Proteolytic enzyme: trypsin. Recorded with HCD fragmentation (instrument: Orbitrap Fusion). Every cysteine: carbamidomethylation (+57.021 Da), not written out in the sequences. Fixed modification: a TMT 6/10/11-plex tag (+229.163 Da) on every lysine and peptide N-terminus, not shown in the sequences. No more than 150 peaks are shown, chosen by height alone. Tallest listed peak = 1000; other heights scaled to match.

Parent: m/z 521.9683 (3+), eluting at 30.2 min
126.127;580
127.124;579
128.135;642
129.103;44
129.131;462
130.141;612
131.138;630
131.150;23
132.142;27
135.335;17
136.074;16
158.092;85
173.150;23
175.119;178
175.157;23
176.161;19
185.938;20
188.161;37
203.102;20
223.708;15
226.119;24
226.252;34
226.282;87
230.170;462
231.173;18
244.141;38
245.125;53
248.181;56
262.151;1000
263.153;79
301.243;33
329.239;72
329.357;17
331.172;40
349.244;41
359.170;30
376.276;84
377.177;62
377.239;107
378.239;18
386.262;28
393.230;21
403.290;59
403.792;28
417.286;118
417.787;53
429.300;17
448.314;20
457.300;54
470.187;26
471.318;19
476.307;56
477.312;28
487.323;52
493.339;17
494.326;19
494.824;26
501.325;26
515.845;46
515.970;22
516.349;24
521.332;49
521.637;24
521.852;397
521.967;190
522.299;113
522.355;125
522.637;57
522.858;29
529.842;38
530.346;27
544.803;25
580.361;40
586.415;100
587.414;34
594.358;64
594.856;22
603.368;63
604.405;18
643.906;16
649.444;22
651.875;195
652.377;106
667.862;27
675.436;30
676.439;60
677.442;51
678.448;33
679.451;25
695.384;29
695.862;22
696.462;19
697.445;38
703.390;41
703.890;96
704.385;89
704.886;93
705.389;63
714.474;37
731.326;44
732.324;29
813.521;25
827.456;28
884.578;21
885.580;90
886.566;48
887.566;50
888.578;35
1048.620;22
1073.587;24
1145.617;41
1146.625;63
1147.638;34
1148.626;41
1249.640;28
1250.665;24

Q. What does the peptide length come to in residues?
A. It has 10 residues.

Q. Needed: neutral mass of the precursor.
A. The m/z less the proton mass (1.00728), all multiplied by 3, is 1562.883 Da.

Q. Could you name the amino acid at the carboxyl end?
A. It is arginine (R).

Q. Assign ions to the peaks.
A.
y1+	175.119
y2+	262.151
y3+	377.177
y7+	731.326
y8++	544.803
b1+	377.239
b2+	476.307
b3++	417.286
b5++	494.326
b6++	529.842
b7++	594.358
b8++	651.875
b9++	695.384
y1-NH3+	158.092
y2-H2O+	244.141
y2-NH3+	245.125
y3-H2O+	359.170
b4-NH3++	457.300
a1+	349.244
a2+	448.314
parent-H2O+++	515.970
parent+++	521.967
internal PGA	226.119
internal PGAEN(+0.98)	470.187
intact tag	230.170
tag reporter	126.127
tag reporter	127.124
tag reporter	128.135
tag reporter	129.131
tag reporter	130.141
tag reporter	131.138
tag reporter	131.150
tag reporter 13C	132.142
intact tag 13C	231.173
y2+ 13C	263.153
b1+ 13C	378.239
b3++ 13C	417.787
b2+ 13C	477.312
parent+++ 13C	522.299
parent+++ 13C2	522.637
b6++ 13C	530.346
b7++ 13C	594.856
b8++ 13C	652.377
y7+ 13C	732.324

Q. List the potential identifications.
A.
1) FVKPGAEN(+0.98)SR, 0.99

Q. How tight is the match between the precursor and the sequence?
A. With a calculated m/z of 521.9680, the error comes to +0.5 ppm.